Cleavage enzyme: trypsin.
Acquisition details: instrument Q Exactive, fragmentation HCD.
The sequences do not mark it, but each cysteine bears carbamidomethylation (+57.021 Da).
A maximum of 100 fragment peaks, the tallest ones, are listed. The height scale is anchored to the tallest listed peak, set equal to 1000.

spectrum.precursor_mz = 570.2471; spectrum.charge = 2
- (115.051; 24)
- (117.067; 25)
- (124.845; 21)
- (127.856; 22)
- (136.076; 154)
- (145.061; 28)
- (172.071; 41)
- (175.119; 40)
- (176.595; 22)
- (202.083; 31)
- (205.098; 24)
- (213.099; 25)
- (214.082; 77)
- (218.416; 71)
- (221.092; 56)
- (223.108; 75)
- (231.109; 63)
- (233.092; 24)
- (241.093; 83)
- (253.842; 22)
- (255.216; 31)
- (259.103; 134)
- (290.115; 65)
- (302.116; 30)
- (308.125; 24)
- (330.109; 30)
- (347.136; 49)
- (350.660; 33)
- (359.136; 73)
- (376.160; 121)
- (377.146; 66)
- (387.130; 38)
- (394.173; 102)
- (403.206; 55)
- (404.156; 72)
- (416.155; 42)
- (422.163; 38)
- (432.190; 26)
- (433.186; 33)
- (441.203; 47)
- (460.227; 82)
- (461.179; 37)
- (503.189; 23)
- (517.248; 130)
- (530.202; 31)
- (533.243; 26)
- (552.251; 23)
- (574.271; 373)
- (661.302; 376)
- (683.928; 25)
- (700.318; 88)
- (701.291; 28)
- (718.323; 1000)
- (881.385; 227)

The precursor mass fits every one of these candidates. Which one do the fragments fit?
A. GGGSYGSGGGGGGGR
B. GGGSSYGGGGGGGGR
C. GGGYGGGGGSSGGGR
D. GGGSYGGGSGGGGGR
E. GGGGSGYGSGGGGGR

A, i.e. GGGSYGSGGGGGGGR. Matching b and y ions: 13 for A, 10 for B, 3 for C, 11 for D and 5 for E.

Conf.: confident, 99%
Peak identities:
- 175.119: y1
- 403.206: y5
- 460.227: y6
- 517.248: y7
- 574.271: y8
- 661.302: y9
- 718.323: y10
- 881.385: y11
- 441.203: y11++
- 115.051: b2
- 172.071: b3
- 259.103: b4
- 422.163: b5
- 700.318: y10-H2O
- 701.291: y10-NH3
- 350.660: y10-H2O++
- 432.190: y11-H2O++
- 241.093: b4-H2O
- 404.156: b5-H2O
- 461.179: b6-H2O
- 231.109: a4
- 394.173: a5
- 117.067: GS-CO internal
- 145.061: GS internal
- 202.083: GGS internal
- 221.092: YG internal
- 290.115: GSY-H2O internal
- 308.125: GSY internal
- 136.076: imm(Y)